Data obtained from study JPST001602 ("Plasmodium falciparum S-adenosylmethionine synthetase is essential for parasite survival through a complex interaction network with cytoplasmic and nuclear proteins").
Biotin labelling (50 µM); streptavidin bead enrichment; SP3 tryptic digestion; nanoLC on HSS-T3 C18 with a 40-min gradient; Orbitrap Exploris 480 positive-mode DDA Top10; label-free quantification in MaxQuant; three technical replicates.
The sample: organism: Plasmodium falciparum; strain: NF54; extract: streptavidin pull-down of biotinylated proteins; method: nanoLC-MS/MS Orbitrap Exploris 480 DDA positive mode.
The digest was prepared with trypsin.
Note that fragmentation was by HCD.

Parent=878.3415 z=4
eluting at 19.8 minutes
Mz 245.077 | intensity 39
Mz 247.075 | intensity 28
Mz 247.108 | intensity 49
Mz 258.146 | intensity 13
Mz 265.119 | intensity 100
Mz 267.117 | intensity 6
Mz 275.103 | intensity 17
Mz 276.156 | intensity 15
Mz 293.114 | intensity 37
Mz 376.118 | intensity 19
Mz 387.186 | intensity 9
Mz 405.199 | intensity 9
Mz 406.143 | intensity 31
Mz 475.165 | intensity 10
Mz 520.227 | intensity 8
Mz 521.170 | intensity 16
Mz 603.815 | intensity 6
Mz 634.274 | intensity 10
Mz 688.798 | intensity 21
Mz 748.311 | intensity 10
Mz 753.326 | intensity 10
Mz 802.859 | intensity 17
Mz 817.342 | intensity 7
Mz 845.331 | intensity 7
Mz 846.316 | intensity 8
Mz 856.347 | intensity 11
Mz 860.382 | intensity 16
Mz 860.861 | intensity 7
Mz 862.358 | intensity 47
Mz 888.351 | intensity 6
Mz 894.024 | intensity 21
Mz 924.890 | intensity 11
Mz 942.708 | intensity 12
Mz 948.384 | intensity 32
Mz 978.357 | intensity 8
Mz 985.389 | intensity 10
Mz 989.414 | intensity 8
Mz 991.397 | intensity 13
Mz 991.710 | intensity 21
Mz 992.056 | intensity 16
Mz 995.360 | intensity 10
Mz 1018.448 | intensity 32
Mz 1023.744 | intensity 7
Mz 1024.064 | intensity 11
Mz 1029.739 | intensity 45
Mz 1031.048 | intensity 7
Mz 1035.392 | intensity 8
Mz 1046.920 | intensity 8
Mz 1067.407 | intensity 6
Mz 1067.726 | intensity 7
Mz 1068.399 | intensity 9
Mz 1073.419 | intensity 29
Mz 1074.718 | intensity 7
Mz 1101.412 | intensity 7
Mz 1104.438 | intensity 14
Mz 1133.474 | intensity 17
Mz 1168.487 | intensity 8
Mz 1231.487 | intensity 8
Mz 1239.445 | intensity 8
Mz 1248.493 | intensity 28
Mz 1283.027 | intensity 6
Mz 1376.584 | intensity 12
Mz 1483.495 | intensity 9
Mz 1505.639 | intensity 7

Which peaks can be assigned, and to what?
276.156  y2+
405.199  y3+
520.227  y4+
634.274  y5+
748.311  y6+
862.358  y7+
1018.448  y9+
1133.474  y10+
1248.493  y11+
1376.584  y12+
688.798  y12++
1505.639  y13+
753.326  y13++
802.859  y14++
860.382  y15++
924.890  y16++
989.414  y17++
1046.920  y18++
1104.438  y19++
1168.487  y20++
817.342  y21+++
1283.027  y22++
894.024  y23+++
948.384  y24+++
991.397  y25+++
1029.739  y26+++
1073.419  y27+++
293.114  b2+
258.146  y2-H2O+
387.186  y3-H2O+
845.331  y7-NH3+
1231.487  y11-NH3+
275.103  b2-H2O+
406.143  b3-H2O+
521.170  b4-H2O+
265.119  a2+
245.077  int. DE
247.075  int. MD
376.118  int. MDE

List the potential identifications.
EYMDEYDDNKDDEEDVEKDDGVNNNDEEK
How sure: 99%
Alternative assignments: nothing close

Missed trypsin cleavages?
The sequence shows 2: after K10 and K18.

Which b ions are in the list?
b2.

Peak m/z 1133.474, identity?
The m/z 1133.474 peak is y10+, meaning the last 10 residues (DGVNNNDEEK), charge 1+.